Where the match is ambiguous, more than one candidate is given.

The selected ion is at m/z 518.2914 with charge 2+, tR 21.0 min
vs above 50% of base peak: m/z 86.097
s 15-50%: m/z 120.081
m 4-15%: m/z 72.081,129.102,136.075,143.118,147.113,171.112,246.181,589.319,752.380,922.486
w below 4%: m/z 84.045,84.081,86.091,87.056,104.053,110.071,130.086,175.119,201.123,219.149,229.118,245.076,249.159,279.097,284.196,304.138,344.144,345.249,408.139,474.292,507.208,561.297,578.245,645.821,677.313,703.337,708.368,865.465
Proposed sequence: IGLYDEVVK (prob. 99%)
Modifications: none
Formula: C48H78N10O15
Share of listed intensity explained: 83%
Backbone bonds with an ion: 8 of 8
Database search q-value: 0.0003
From protein: NADH-dependent butanol dehydrogenase A (bdhA, L7VLV9)
Residues: 46-54
Neutral mass: 1034.568 Da
Annotated peaks:
- imm(V), 72.081
- imm(E-H2O), 84.045
- imm(K-NH3), 84.081
- imm(L/I), 86.097
- y1-H2O, 129.102
- y1-NH3, 130.086
- imm(Y), 136.075
- a2, 143.118
- y1, 147.113
- b2, 171.112
- internal EV-CO, 201.123
- internal EV, 229.118
- internal DE, 245.076
- y2, 246.181
- internal YD, 279.097
- b3, 284.196
- internal DEV, 344.144
- y3, 345.249
- internal YDE, 408.139
- y4, 474.292
- internal YDEV, 507.208
- y5, 589.319
- y6, 752.380
- y7, 865.465
- y8, 922.486

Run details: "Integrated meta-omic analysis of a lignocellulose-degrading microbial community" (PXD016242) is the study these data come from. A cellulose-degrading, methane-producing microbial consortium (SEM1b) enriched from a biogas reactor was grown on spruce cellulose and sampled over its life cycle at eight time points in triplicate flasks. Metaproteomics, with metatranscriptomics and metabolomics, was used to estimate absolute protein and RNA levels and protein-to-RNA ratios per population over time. The sample: organism: SEM1b microbial consortium (Ruminiclostridium thermocellum, Coprothermobacter proteolyticus, Methanothermobacter thermautotrophicus and others); material: cells from culture; medium: spruce cellulose medium; time: 18 h. Digestion: trypsin. MS2 spectra: HCD, acquired on Q Exactive.